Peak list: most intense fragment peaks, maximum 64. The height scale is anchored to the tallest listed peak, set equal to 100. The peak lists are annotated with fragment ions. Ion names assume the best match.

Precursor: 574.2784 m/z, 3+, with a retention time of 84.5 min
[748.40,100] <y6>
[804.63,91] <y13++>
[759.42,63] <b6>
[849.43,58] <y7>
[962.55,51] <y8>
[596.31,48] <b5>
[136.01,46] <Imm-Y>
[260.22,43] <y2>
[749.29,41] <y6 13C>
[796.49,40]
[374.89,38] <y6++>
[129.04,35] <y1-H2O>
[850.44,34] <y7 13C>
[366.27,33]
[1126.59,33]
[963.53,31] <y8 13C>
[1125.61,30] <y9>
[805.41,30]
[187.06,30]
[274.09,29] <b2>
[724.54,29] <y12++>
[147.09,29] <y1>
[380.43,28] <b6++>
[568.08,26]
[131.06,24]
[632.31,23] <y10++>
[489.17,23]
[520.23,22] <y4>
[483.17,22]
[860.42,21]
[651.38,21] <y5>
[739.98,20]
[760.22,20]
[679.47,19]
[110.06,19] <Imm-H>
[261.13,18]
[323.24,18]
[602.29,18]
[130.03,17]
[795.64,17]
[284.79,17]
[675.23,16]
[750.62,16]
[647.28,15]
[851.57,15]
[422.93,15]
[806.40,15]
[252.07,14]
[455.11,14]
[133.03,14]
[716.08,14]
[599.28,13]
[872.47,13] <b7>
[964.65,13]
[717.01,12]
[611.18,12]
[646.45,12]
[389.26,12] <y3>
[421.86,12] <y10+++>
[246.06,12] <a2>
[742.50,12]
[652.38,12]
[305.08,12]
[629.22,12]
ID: IC[Carbamidomethyl]ANHYITPMMELK, secure, 99%
Mods: carbamidomethylation on C2
Formula: C75H121N19O21S3
Precursor mass error: -0.7 ppm
Bonds covered: 12 of 13
Organism: Homo sapiens
Precursor neutral mass: 1719.813 Da
Order taken from the database: A3-N4

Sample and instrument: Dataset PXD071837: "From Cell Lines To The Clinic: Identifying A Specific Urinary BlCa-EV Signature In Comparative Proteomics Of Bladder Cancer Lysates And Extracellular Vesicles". Biological source: Homo sapiens. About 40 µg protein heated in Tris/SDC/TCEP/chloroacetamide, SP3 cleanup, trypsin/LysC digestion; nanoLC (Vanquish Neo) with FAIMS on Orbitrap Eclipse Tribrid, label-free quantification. The proteins were cleaved with trypsin. The instrument in this experiment was Orbitrap Eclipse; ions were fragmented by HCD. MS2 resolution: low (0.5 m/z tolerance).